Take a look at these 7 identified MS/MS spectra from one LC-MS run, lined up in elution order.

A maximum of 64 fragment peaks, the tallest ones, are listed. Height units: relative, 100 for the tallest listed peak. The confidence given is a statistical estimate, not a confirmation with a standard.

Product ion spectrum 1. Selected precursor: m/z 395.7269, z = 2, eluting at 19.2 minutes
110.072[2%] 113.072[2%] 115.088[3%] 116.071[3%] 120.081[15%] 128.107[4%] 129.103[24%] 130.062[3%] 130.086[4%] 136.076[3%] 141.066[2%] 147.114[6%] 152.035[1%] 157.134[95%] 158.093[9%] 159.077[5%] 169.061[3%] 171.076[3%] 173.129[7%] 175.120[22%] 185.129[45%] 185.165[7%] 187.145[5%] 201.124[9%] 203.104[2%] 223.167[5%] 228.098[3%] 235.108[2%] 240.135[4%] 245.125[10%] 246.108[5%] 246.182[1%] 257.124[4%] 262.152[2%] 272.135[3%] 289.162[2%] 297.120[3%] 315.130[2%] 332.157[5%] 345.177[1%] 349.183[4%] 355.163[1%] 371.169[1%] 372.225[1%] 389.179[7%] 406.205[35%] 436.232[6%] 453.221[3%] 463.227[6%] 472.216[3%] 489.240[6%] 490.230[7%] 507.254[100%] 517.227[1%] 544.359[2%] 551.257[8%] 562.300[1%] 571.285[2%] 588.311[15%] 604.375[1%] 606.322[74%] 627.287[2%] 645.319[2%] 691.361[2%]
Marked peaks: internal-TG-H2O = 141.066; a2 = 157.134; y1-NH3 = 158.093; internal-TG = 159.077; internal-VT-CO = 173.129; y1 = 175.120; b2 = 185.129; internal-VT = 201.124; internal-TGS-H2O = 228.098; y2-NH3 = 245.125; internal-TGS = 246.108; y2 = 262.152; y3-NH3 = 332.157; internal-VTGS = 345.177; y3 = 349.183; y4-NH3 = 389.179; y4 = 406.205; y5-H2O = 489.240; y5-NH3 = 490.230; y5 = 507.254; y6-H2O = 588.311; y6 = 606.322
Call: ALVTGSSR
Match confidence: 0.99
Precursor error: +6.0 ppm
Intensity explained: 75%

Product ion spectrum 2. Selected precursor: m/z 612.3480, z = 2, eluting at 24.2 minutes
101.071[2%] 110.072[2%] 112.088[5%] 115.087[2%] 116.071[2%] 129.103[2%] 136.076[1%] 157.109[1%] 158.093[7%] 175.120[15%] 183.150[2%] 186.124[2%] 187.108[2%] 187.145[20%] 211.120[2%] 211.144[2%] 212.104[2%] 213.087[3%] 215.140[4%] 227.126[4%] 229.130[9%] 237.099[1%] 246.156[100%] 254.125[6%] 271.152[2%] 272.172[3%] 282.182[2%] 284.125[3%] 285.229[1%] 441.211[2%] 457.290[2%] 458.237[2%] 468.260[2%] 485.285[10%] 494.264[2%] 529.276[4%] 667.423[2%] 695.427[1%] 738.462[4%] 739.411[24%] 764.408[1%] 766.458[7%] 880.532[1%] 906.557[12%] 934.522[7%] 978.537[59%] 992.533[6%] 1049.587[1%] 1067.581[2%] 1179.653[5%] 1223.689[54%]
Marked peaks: imm. R-NH3 = 112.088; y1-H2O = 157.109; y1-NH3 = 158.093; y1 = 175.120; internal-PI-CO = 183.150; a2 = 187.145; internal-PI = 211.144; internal-PD = 213.087; b2 = 215.140; y2-NH3 = 229.130; y2 = 246.156; internal-NR = 271.152; internal-PIA = 282.182; internal-APD = 284.125; y4-NH3 = 441.211; a4 = 457.290; y4 = 458.237; b4-NH3 = 468.260; b4 = 485.285; internal-PIAPD = 494.264; y5 = 529.276; a6 = 667.423; b6 = 695.427; a7 = 738.462; y7 = 739.411; b7 = 766.458; b9 = 978.537; y9-NH3 = 992.533; b10 = 1049.587; p = 1223.689
Call: TINRPIAPDAR
Match confidence: 0.99
Precursor error: +2.6 ppm
Intensity explained: 85%

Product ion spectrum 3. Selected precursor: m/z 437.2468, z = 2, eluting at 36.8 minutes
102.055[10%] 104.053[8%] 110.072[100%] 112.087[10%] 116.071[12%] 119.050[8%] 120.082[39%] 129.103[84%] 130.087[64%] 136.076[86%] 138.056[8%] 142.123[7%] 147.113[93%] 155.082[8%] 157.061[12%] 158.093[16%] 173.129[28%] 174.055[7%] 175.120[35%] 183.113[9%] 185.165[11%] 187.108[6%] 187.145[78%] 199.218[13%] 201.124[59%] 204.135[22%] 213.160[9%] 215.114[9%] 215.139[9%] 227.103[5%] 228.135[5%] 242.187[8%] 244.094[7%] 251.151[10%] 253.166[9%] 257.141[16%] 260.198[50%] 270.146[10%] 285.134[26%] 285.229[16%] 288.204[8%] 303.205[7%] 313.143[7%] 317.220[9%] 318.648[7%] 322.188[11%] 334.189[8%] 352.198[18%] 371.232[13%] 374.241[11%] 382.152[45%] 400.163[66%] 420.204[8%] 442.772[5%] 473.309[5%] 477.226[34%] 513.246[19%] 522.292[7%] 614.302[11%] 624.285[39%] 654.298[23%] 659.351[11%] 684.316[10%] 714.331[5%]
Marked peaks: imm. H = 110.072; imm. F = 120.082; y1-H2O = 129.103; y1-NH3 = 130.087; y1 = 147.113; a2 = 187.145; b2 = 215.139; y2-H2O = 242.187; y2 = 260.198; b3-H2O = 334.189; b3 = 352.198; internal-HFD = 400.163; internal-LHFD = 513.246; y4 = 522.292; y5 = 659.351
Call: TLHFDIK
Match confidence: 0.95
Precursor error: +3.9 ppm
Intensity explained: 47%

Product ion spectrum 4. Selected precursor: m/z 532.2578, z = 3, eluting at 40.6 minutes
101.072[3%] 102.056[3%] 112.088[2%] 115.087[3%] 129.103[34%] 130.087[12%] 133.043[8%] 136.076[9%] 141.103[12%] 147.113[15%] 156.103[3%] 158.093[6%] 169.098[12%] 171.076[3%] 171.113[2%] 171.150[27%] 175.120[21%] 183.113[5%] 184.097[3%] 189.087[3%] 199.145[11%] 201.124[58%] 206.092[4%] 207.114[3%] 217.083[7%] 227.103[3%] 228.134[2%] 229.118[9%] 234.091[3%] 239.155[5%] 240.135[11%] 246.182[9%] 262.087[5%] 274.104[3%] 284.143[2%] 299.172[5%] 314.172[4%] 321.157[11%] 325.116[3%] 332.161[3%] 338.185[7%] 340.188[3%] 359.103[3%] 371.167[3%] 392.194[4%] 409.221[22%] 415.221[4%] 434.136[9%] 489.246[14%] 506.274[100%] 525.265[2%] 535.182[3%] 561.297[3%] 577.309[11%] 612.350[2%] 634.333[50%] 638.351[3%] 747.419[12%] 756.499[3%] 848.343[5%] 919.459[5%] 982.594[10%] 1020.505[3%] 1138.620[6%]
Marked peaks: imm. R-NH3 = 112.088; imm. C(cam) = 133.043; imm. Y = 136.076; internal-AP-CO = 141.103; y1-NH3 = 158.093; internal-AP = 169.098; internal-LG = 171.113; a2 = 171.150; y1 = 175.120; internal-DT-CO = 189.087; b2 = 199.145; internal-DL-CO = 201.124; internal-DT = 217.083; internal-DL = 229.118; internal-TC[+57.0215]-CO = 234.091; internal-APA = 240.135; internal-TC[+57.0215] = 262.087; internal-TGD = 274.104; b3 = 314.172; y2-NH3 = 321.157; internal-PAY = 332.161; y2 = 338.185; y3-NH3 = 392.194; y3 = 409.221; b4 = 415.221; internal-C[+57.0215]TGD = 434.136; y4-NH3 = 489.246; y4 = 506.274; y5 = 577.309; y6 = 634.333; y7 = 747.419; b8 = 848.343; y9 = 919.459
Call: VVDTC[+57.0215]TGDLGAPAYR
Match confidence: 0.99
Precursor error: +3.7 ppm
Intensity explained: 74%

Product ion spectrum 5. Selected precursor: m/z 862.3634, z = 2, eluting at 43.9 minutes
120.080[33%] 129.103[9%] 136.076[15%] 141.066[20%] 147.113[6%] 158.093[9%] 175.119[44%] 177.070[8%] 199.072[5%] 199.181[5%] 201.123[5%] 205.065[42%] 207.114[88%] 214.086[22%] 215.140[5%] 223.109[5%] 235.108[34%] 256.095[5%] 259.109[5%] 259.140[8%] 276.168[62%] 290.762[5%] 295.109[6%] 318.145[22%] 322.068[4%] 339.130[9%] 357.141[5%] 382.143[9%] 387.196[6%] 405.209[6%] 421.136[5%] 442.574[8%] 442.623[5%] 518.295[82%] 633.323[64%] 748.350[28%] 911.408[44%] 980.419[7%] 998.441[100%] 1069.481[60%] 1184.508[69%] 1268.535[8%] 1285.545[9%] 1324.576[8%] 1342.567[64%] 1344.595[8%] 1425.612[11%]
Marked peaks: imm. F = 120.080; imm. Y = 136.076; y1-NH3 = 158.093; y1 = 175.119; internal-M[+15.9949]G-CO = 177.070; internal-M[+15.9949]G = 205.065; a2 = 207.114; b2 = 235.108; y2-NH3 = 259.140; y2 = 276.168; internal-FM[+15.9949] = 295.109; b3-CH4SO = 318.145; b3 = 382.143; y3-H2O = 387.196; y3 = 405.209; y4 = 518.295; y5 = 633.323; y6 = 748.350; y7 = 911.408; y8-H2O = 980.419; y8 = 998.441; y9 = 1069.481; y10 = 1184.508; y11-NH3 = 1268.535; y11 = 1285.545; y12-H2O = 1324.576; y12 = 1342.567; y13-CH4SO = 1425.612
Call: SFM[+15.9949]GTDASYDDLETR
Match confidence: 0.99
Precursor error: +4.6 ppm
Intensity explained: 87%

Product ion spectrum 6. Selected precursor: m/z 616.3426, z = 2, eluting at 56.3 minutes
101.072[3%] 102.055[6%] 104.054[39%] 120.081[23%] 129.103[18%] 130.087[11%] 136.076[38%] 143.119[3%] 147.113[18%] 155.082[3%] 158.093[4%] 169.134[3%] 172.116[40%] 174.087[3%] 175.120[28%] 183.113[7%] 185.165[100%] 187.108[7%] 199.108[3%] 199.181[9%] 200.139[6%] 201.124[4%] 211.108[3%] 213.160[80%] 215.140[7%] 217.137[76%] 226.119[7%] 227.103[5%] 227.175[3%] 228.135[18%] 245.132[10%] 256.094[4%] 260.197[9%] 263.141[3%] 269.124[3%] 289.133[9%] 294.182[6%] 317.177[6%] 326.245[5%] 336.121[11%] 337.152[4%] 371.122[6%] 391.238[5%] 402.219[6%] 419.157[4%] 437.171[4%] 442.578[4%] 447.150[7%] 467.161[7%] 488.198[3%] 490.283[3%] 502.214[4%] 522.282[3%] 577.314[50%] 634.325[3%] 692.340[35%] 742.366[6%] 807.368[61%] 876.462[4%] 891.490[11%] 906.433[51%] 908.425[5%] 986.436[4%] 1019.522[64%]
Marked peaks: imm. M = 104.054; y1-NH3 = 158.093; y1 = 175.120; a2 = 185.165; internal-LI-CO = 199.181; b2 = 213.160; internal-LM-CO = 217.137; internal-LI = 227.175; internal-LM = 245.132; y2-NH3 = 289.133; b3 = 326.245; y3-NH3 = 402.219; y4 = 490.283; y5 = 577.314; y6 = 692.340; y7 = 807.368; y8 = 906.433; y9 = 1019.522
Call: VLIVDDSALMR
Match confidence: 0.99
Precursor error: +5.2 ppm
Intensity explained: 63%

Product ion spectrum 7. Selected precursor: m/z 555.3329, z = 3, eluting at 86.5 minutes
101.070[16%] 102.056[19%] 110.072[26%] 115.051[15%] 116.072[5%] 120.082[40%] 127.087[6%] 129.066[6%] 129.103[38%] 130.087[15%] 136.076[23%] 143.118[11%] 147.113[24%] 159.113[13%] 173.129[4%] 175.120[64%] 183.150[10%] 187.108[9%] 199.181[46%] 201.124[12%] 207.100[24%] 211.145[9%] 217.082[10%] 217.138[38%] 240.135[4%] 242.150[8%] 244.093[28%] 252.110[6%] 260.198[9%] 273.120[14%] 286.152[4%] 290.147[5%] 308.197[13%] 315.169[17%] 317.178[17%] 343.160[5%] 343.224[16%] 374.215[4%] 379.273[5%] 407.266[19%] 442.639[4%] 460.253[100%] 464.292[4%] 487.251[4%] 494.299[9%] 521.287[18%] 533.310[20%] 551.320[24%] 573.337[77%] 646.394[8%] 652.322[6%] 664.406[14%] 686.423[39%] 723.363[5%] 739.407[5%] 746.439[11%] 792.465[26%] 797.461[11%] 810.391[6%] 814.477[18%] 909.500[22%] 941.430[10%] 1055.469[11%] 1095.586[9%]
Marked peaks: imm. Q = 101.070; a2 = 159.113; y1 = 175.120; b2 = 187.108; y2-NH3 = 273.120; y2 = 290.147; internal-PPL = 308.197; internal-PPLV = 407.266; y4 = 460.253; y8²⁺ = 464.292; b5 = 494.299; internal-PPLVGS = 551.320; y5 = 573.337; y6 = 686.423; y7-NH3 = 797.461; y7 = 814.477
Call: VSPPLVGSIQILGIDR
Match confidence: 0.99
Precursor error: +6.0 ppm
Intensity explained: 39%
Probably mixed in: MIINHNMSAMFAQR (3+), giving y3 = 374.215; y4 = 521.287; y5 = 652.322; b6 = 723.363; y7 = 810.391; b8 = 941.430

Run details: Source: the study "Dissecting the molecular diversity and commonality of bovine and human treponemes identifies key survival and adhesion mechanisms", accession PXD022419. Enzyme: trypsin. Measurements were performed with Q Exactive as the instrument.